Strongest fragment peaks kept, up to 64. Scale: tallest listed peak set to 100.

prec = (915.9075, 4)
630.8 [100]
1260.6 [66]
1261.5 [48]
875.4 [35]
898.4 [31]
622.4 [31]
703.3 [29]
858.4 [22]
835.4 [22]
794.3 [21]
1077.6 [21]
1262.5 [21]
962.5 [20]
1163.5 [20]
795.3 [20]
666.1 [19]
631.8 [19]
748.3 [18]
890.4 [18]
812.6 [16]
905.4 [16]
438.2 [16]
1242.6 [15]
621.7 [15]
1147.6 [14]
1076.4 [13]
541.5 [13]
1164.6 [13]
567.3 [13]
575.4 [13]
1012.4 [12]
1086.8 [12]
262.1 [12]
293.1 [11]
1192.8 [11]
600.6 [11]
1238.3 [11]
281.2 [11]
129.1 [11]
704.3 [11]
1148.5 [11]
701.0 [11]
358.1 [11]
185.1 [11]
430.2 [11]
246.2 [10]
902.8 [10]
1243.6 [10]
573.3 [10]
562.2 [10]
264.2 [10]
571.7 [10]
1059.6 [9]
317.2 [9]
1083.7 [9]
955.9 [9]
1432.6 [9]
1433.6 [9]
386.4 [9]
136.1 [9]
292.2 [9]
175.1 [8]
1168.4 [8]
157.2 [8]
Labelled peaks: 175.1 = y1, 246.2 = y2, 317.2 = y3, 430.2 = y4, 703.3 = y7, 875.4 = y9, 962.5 = y10, 1076.4 = y11, 1163.5 = y12, 1260.6 = y13, 630.8 = y13^2, 1238.3 = y25^2, 902.8 = y28^3, 292.2 = b2, 898.4 = b7, 1012.4 = b9, 1168.4 = b11-H2O, 1077.6 = b20-H2O^2, 264.2 = a2, 438.2 = y9^2 or b3-NH3, 858.4 = y9-NH3 or y18^2, 136.1 = imm Y, 704.3 = y7 13C, 1164.6 = y12 13C, 1261.5 = y13 13C
Rank 1: QYYENLSGGSSPNNPHNSPQSAAPSNSGDGSELAAR
Estimated confidence: 99%
PTMs: none
Mass error: -2.7 ppm
Bond coverage: 15 of 35
Measured neutral mass: 3659.601 Da
Residues the ladder does not order: Q1-Y2, Y3-S7, P12-A23, G28-D29, G30-E32

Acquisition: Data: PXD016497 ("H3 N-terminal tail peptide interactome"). Organism(s): Xenopus laevis. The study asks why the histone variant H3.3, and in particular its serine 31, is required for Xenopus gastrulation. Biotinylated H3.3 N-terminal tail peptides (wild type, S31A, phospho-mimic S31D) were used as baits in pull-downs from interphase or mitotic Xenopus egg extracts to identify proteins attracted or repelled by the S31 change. Proteins were proteolysed with trypsin. Data were collected with HCD fragmentation on Orbitrap Fusion. Expect fragment mass errors of up to 0.5 m/z.